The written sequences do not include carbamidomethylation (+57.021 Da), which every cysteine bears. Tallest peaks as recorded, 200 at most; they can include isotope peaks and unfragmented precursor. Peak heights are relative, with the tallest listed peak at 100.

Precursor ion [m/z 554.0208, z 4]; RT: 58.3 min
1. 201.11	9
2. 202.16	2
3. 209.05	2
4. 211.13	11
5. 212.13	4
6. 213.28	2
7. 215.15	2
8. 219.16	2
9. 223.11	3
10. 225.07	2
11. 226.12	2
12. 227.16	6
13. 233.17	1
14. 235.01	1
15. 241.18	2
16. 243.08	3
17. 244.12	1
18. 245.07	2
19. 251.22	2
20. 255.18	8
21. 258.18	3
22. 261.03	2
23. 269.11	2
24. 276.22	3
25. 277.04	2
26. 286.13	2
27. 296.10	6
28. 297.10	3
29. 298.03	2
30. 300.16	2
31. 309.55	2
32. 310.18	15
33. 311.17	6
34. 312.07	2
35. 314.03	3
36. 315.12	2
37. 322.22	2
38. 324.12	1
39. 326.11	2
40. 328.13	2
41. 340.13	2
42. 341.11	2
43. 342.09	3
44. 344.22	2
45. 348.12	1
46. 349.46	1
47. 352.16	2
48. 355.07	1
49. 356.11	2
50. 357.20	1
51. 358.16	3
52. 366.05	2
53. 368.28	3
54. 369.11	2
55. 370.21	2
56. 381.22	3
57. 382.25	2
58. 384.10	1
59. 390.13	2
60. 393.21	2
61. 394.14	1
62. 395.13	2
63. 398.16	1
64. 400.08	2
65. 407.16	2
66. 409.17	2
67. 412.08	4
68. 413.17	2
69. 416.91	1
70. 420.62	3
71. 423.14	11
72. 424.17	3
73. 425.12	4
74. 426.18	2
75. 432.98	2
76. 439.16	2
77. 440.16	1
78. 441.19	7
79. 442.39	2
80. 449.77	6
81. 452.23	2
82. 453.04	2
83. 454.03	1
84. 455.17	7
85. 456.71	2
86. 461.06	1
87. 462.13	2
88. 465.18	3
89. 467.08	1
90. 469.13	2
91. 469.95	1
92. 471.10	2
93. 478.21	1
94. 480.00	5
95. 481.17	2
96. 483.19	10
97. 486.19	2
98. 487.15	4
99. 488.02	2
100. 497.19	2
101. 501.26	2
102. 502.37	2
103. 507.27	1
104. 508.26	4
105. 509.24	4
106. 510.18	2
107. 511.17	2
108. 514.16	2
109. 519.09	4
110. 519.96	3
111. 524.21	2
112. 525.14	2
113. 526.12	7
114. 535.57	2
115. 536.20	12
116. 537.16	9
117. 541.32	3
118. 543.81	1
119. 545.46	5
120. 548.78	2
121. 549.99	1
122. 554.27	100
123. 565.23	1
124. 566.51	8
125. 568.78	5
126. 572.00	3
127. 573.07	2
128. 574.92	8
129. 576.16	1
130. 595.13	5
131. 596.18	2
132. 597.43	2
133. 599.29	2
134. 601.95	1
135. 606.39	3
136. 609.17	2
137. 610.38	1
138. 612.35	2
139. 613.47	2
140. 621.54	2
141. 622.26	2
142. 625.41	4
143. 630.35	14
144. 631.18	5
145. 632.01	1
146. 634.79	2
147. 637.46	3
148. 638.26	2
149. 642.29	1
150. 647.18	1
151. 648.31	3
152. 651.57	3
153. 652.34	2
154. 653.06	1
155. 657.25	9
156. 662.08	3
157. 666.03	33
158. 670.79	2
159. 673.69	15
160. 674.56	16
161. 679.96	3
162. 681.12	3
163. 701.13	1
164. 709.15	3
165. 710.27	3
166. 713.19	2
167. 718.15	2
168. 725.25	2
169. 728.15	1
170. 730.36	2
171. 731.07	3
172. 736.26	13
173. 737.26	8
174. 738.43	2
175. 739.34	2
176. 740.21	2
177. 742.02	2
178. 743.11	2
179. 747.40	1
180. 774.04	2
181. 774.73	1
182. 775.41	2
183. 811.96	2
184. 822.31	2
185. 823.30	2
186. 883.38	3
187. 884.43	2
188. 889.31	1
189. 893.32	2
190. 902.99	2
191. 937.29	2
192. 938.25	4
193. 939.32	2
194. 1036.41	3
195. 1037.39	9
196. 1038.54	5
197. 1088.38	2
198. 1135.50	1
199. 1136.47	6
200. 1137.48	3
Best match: NKDEMERVEQAFAEIFEK [0.99]
Modified residues: none
Molecular formula: C96H149N25O33S
Calculated monoisotopic mass: 2212.0470 Da
Precursor error: +3.2 ppm
Share of listed intensity explained: 16%
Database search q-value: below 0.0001
From protein: Glycolate oxidase subunit GlcD (glcD, P94535)
Position in protein: 388-405
Species: Bacillus subtilis
Precursor neutral mass: 2212.054 Da
Order not fixed by the main ion series: N1-K2, M5-V8, A13-E14, E17-K18
Peak annotations:
- y2, 276.22
- y3, 423.14
- y4, 536.20
- y6, 736.26
- y7, 883.38
- y10++, 606.39
- b2, 243.08
- b3, 358.16
- b4, 487.15
- b9++, 566.51
- b10++, 630.35
- b11++, 666.03
- b11-NH3++ or b11-H2O++, 657.25
- y3 isotope, 424.17
- y7 isotope, 884.43

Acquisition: Species of origin: Bacillus subtilis subsp. subtilis NCIB 3610 = ATCC 6051 = DSM 10. The digestion used trypsin. The fragments were produced by HCD. Fragment tolerance: 0.5 m/z.